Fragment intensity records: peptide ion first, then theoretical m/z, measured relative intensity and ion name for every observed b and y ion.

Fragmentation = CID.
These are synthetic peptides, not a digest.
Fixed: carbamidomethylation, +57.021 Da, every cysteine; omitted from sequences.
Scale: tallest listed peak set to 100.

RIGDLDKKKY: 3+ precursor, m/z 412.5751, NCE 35
135.600 18 b2^2
182.081 22 y1
270.192 2 b2
283.687 49 y4^2
310.176 9 y2
327.214 2 b3
341.200 6 y5^2
397.742 100 y6^2
399.727 60 b7^2
438.271 8 y3
442.241 90 b4
455.256 4 y7^2
463.775 17 b8^2
483.766 3 y8^2
527.822 55 b9^2
540.308 1 y9^2
555.325 7 b5
566.366 6 y4
670.352 34 b6
681.393 3 y5
798.447 5 b7
926.542 2 b8

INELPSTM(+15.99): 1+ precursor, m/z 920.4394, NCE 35
267.101 2 y2
357.177 2 b3
451.186 100 y4
470.261 3 b4
564.270 10 y5
567.314 1 b5
654.346 2 b6
693.312 3 y6
755.393 12 b7

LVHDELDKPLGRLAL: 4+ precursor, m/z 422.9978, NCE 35
132.102 1 y1
233.126 5 b4^2
297.648 2 b5^2
350.219 3 b3
354.190 1 b6^2
365.901 2 y10^3
370.245 10 y7^2
411.703 3 b7^2
434.292 3 y8^2
447.258 1 y12^3
458.589 2 b12^3
465.246 2 b4
491.806 14 y9^2
492.944 27 y13^3
496.284 3 b13^3
519.963 54 b14^3
525.967 100 y14^3
529.346 6 y5
548.348 8 y10^2
594.288 4 b5
612.869 5 y11^2
642.430 1 y6
670.383 4 y12^2
739.482 5 y7
822.399 1 b7

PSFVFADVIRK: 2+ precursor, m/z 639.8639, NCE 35
185.092 2 b2
303.214 4 y2
315.700 2 y5^2
332.160 20 b3
351.219 1 y6^2
416.298 7 y3
424.753 9 y7^2
431.229 19 b4
474.287 4 y8^2
515.366 39 y4
547.821 52 y9^2
566.811 18 b10^2
578.297 10 b5
591.338 27 y10^2
630.393 50 y5
649.334 3 b6
701.430 49 y6
764.361 22 b7
848.499 100 y7
863.430 4 b8
947.567 27 y8
976.514 2 b9
1094.636 73 y9
1132.615 8 b10
1181.668 7 y10